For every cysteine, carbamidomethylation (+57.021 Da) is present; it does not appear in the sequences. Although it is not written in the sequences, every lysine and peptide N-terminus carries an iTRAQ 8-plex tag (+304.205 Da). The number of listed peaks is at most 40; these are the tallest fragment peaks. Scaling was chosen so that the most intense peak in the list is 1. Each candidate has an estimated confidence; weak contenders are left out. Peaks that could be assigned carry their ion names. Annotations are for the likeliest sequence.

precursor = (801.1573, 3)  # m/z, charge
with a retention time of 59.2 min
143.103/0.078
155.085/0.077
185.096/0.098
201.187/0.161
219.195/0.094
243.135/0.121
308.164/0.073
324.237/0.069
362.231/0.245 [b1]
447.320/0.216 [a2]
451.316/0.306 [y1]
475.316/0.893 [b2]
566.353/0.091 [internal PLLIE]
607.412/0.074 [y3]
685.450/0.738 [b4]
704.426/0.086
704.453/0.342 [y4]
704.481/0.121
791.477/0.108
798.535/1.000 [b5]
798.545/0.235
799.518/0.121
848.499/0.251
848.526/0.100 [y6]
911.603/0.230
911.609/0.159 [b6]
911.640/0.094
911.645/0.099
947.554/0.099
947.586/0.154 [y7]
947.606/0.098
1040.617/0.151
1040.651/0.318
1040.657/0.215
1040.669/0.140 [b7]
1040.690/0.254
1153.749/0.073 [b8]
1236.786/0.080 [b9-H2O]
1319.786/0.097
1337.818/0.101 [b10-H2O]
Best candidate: GIPLLIELTTVVGSPGVK
Estimated confidence: 99%
Elemental formula: C97[13C]14H193N25[15N]2O30
Monoisotopic mass: 2400.4817 Da
Mass error: -13.2 ppm
Share of listed intensity explained: 58%
Backbone bonds with an ion: 12 of 17
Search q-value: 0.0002
Neutral mass: 2400.450 Da

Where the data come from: The sample was sourced from Arachis hypogaea. Experimental condition: run type: fraction series; material: shell; extract: high-pH reversed-phase peptide fraction; itraq channels: mixed treatment conditions. Enzyme: trypsin. Instrument of acquisition: TripleTOF 5600.